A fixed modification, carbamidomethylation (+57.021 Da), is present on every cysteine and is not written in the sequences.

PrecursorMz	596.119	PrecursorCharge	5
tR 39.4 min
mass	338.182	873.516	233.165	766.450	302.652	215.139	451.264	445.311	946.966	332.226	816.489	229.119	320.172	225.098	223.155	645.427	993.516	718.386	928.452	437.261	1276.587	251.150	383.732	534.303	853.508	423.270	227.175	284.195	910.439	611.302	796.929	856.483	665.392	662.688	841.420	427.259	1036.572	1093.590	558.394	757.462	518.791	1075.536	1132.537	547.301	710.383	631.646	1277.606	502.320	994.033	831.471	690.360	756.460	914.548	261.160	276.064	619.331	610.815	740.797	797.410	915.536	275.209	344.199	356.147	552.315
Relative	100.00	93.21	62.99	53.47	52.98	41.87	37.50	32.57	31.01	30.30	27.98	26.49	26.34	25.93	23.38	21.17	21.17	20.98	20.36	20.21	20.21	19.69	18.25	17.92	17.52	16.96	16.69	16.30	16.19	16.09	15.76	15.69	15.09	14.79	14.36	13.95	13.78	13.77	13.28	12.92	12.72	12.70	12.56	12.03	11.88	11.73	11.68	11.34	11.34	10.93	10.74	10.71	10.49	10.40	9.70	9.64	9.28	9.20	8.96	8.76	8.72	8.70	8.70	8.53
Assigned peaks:
y2+ +KK: 275.209
y3+ +G: 332.226
y4+ +L: 445.311
y5+ +L: 558.394
y6+ +S: 645.427
y8+ +GN: 816.489
y9+ +G: 873.516
y9++: 437.261
y10+ +Y: 1036.572
y10++: 518.791
y11+ +G: 1093.590
y11++: 547.301
y13++ +GS: 619.331
b2+ +TI: 215.139
b5+ +ISH: 552.315
b6+ +I: 665.392
b14++: 796.929
y9-NH3+: 856.483
y13-NH3++: 610.815
b5-H2O+: 534.303
LLG internal: 284.195
ISH-H2O internal: 320.172
ISH internal: 338.182
IISH internal: 451.264
PDDRLI internal: 710.383
Peptide: TIISHIPDDRLIMSFGSGYGGNSLLGKK (very strong, 99%)
Modified residues: none; Calculated mass: 2975.5539 Da; Matched intensity: 47%; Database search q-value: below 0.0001; Neutral mass: 2975.559 Da; Residues the ladder does not order: T1-I2, I3-H5, P7-S14, G16-S17, G21-N22

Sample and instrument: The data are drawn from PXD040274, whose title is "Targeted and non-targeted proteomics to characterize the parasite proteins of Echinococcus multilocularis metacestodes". Origin (species): Echinococcus multilocularis. Sample details: material: metacestode vesicle tissue; method: nanoLC C18, Q Exactive, data-dependent label-free. Protease used: trypsin. How were the ions fragmented? By HCD.